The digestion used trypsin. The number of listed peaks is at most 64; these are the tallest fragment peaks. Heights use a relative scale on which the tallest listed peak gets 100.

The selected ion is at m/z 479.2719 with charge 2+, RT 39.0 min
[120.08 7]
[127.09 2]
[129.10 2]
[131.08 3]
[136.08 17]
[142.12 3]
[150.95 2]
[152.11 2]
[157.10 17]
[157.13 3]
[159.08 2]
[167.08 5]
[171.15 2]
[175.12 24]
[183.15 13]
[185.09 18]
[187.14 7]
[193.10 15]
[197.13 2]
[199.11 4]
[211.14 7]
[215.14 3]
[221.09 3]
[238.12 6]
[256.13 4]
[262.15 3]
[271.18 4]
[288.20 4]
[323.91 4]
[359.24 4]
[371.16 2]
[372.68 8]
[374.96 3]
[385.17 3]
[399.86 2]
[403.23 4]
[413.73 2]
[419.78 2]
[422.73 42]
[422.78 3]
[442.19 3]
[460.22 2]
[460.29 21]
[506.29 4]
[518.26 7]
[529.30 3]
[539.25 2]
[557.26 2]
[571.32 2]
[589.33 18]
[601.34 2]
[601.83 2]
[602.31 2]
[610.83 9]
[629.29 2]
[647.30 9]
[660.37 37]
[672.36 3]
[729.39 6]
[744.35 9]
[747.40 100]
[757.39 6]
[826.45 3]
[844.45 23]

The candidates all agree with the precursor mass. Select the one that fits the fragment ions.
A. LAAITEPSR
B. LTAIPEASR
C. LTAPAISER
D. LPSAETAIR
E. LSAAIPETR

D, which is LPSAETAIR. How many b and y ions does each candidate match? 4 for A, 6 for B, 5 for C, 10 for D and 3 for E.

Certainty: firm
Peak labels: 175.12 y1, 288.20 y2, 359.24 y3, 460.29 y4, 589.33 y5, 660.37 y6, 747.40 y7, 844.45 y8, 422.73 y8^2+, 211.14 b2, 271.18 y2-17, 571.32 y5-18, 729.39 y7-18, 413.73 y8-18^2+, 183.15 a2, 131.08 internal SA-28, 157.10 internal PS-28, 159.08 internal SA, 167.08 internal PS-18, 185.09 internal PS, 238.12 internal PSA-18, 256.13 internal PSA, 385.17 internal PSAE